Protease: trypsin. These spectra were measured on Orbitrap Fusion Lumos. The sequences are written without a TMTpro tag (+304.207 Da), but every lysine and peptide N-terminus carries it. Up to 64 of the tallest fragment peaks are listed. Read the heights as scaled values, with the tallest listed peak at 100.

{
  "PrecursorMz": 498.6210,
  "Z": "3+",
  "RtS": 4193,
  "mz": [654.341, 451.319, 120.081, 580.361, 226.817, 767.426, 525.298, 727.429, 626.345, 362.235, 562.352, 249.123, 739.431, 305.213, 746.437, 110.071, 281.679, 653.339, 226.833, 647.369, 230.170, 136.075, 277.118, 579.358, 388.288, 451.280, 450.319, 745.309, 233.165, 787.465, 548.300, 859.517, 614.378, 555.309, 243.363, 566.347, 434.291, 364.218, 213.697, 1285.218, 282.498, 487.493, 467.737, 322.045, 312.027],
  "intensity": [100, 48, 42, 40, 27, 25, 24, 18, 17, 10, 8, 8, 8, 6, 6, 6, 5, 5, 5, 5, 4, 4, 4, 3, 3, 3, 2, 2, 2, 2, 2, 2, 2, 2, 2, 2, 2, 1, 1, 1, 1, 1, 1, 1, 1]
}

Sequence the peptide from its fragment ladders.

The neutral mass is 1492.841 Da for the 3+ precursor at m/z 498.6210.

Stepping through the y ions from the C-terminus, beginning from water plus a proton (19.018):
y1 451.319: +432.301 = K(+304.21)
y2 580.361: +129.042 = E
y3 727.429: +147.068 = F
From the last y ion to the intact peptide (MH+): 766.42 = a gap of unknown composition

Series: b; read from: N-terminus; start: a proton (1.007):
b1 362.235: +361.228 = G with the terminal +304.21
b2 525.298: +163.063 = Y
b3 654.341: +129.043 = E
b4 767.426: +113.085 = L/I
Taking water and the last b ion from MH+ leaves 708.41 = a gap of unknown composition

The peptide comes out as GYEIFEK, calculated mass 1492.842 Da. The masses do not tell L from I, so that choice is not read from the ladders.

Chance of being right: 0.98
Annotation:
immonium F	120.08
immonium Y	136.08
int. FE-CO	249.12
int. FE	277.12
y2-H2O++	281.68
cleaved tag	305.21
b1	362.24
y3++	364.22
y1-NH3	434.29
y1	451.32
b2	525.30
y2-H2O	562.35
y2	580.36
a3	626.35
b3	654.34
y3	727.43
a4	739.43
b4	767.43